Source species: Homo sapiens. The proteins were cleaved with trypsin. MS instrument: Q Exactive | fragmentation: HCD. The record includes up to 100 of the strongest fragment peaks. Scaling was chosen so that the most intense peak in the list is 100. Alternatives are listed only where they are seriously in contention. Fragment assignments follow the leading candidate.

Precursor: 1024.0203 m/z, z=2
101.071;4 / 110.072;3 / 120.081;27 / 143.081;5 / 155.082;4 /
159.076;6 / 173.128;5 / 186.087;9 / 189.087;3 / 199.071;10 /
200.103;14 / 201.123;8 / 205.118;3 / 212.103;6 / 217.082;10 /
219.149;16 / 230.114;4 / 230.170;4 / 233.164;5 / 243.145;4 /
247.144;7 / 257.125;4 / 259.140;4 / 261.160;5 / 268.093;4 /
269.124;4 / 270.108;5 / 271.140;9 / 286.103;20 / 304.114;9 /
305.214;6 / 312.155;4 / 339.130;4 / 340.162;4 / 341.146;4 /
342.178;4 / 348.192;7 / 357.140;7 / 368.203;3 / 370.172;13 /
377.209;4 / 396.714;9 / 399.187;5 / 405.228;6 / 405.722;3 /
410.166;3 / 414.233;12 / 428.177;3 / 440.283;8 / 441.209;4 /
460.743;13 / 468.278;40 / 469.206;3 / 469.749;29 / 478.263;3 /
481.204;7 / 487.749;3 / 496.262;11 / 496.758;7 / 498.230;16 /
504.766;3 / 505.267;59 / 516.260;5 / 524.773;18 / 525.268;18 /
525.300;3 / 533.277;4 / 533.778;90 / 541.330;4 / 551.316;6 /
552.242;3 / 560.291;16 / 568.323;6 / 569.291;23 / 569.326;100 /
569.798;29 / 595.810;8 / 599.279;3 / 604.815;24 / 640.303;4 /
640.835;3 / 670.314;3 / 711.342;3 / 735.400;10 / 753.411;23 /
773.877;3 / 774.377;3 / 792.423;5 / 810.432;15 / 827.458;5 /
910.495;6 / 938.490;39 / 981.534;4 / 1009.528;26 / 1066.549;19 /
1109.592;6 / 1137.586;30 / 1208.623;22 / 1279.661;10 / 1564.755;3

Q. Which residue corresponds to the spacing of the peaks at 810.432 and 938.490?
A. Gap of 128.058 observed, consistent with residue mass 128.059 for glutamine (Q).

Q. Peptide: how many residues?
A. A total of 18 residues.

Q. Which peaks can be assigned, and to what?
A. y2 +VS (205.12) | b1 +(+304.21)-Y (468.28) | b2 +T (569.33) | b4 +PS (753.41) | b5 +G (810.43) | b6 +Q (938.49) | b7 +A (1009.53) | b8 +G (1066.55) | b9 +A (1137.59) | b10 +A (1208.62) | b11 +A (1279.66) | b2-H2O (551.32) | b4-H2O (735.40) | b5-H2O (792.42) | b14-H2O (1564.76) | a1 (440.28) | a2 (541.33) | a6 (910.50) | a7 (981.53) | a9 (1109.59) | int AGA (200.10) | int AAS-H2O (212.10) | int AAS (230.11) | int GQA (257.13) | int AGAA (271.14) | int SES-H2O (286.10) | int SES (304.11) | int SLF (348.19) | int PSGQ (370.17) | int PSGQA (441.21) | int PSGQAG (498.23) | Q immonium (101.07) | F immonium (120.08) | intact tag (305.21)

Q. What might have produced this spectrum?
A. (+304.21)-YTPSGQAGAAASESLFVS
Posterior probability: 0.99

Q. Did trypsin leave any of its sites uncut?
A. No, none.

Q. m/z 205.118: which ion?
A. The signal at m/z 205.118 corresponds to y2, namely the last 2 residues (VS), charge 1+.

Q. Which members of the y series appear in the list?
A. y2.

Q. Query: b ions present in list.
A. b1, b2, b4, b5, b6, b7, b8, b9, b10 and b11.